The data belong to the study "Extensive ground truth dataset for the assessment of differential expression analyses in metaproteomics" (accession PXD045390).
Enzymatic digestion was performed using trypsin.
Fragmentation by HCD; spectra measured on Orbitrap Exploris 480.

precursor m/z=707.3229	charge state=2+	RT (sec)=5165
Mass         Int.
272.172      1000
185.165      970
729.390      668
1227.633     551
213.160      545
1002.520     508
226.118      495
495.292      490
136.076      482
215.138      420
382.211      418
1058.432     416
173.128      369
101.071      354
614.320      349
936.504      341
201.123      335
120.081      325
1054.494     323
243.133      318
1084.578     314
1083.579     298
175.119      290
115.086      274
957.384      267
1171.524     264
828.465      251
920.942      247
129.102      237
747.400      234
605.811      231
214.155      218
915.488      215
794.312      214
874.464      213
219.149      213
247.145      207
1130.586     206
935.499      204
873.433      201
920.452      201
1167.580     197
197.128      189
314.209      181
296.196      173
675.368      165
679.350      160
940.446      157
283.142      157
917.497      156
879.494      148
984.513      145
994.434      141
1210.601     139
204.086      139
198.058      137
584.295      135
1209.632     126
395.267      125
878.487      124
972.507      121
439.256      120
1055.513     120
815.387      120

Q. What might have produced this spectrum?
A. ELLTYM[Oxidation]MEDPR
Match confidence: near certain, 98%

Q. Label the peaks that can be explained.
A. 175.12 [y1]; 272.17 [y2]; 794.31 [y6]; 957.38 [y7]; 1058.43 [y8]; 1171.52 [y9]; 243.13 [b2]; 994.43 [y8-CH4SO]; 439.26 [b4-H2O]; 215.14 [a2]; 136.08 [imm. Y]

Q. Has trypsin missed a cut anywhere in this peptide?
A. Missed sites: 0.

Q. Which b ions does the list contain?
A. b2.

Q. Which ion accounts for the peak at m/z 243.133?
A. m/z 243.133 is identified as b2, representing the first 2 residues (EL), charge 1+.